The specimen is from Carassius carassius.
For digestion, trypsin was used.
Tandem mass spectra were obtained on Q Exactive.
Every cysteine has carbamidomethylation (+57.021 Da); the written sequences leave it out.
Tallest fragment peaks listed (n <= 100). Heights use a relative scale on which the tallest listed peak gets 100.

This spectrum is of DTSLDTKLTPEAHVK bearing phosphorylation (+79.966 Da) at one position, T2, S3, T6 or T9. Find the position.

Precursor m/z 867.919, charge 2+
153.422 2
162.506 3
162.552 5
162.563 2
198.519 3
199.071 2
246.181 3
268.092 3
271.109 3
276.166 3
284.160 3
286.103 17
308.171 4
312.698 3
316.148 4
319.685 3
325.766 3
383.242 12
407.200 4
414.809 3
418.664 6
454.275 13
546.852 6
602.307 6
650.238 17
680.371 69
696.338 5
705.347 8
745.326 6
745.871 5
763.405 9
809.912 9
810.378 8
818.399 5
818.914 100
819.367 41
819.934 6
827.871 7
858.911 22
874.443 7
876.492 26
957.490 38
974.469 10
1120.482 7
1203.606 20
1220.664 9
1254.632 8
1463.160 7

ion(s): b8 at 874.443 and y8 at 974.469 | fits: T9 | does not fit: T6. What is seen for b8 at 874.443, y8 at 974.469 and y10 at 1203.606 fits T9 and does not fit S3. b8 at 874.443, y8 at 974.469 and y10 at 1203.606 will fit T9 but will not fit T2. The peptide is DTSLDTKLT[+79.9663]PEAHVK; the site is T9.

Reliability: 0.99
Peak labels: 199.071 (b2-H2O) | 246.181 (y2) | 286.103 (b3-H2O) | 308.171 (int. AHV) | 316.148 (int. SLD) | 383.242 (y3) | 454.275 (y4) | 602.307 (y10(2+)) | 680.371 (y6) | 696.338 (b13-H3PO4(2+)) | 745.326 (b13(2+)) | 745.871 (b14-H3PO4(2+)) | 763.405 (y7-H3PO4) | 858.911 (p-H2O(2+)) | 874.443 (b8) | 876.492 (y8-H3PO4) | 957.490 (b9-H3PO4) | 974.469 (y8) | 1203.606 (y10) | 1220.664 (y11-H3PO4) | 1254.632 (b12-H3PO4)